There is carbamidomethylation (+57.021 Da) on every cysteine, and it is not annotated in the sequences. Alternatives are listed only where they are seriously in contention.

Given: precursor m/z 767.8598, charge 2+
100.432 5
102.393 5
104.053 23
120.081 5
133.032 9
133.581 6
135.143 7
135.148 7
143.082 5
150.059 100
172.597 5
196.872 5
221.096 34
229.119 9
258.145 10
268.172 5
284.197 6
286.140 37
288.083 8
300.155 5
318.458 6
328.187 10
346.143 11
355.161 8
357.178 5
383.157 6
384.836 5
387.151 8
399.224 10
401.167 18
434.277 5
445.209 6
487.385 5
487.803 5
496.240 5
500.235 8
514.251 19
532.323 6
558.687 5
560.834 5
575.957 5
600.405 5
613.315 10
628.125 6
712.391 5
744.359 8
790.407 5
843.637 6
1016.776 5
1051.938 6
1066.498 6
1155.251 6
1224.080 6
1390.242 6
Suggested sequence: DGLLDVMVGDDLAAM
Match confidence: confident
Other possibilities: none
Precursor mass error: -0.3 ppm
Explained intensity: 64%
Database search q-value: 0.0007
Protein's organism: Mus musculus
Cleavage: one end was not made by the enzyme
Residues the ladder does not order: D1-L3, V8-A13
Marked peaks: 104.053 immonium M | 143.082 internal AA | 150.059 y(1) | 221.096 y(2) | 229.119 internal LD | 258.145 a(3) | 284.197 internal GLL | 286.140 b(3) | 288.083 internal GDD | 300.155 internal DLA | 328.187 internal LDV | 346.143 internal DVM | 387.151 internal VGDD | 399.224 b(4) | 401.167 internal GDDL | 445.209 internal DVMV | 496.240 b(5)-H2O | 514.251 b(5) | 613.315 b(6) | 744.359 b(7)

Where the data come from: Sample from Mus musculus. Conditions of this sample: treatment: germ-free. Proteolytic enzyme: trypsin. Fragmentation used: HCD.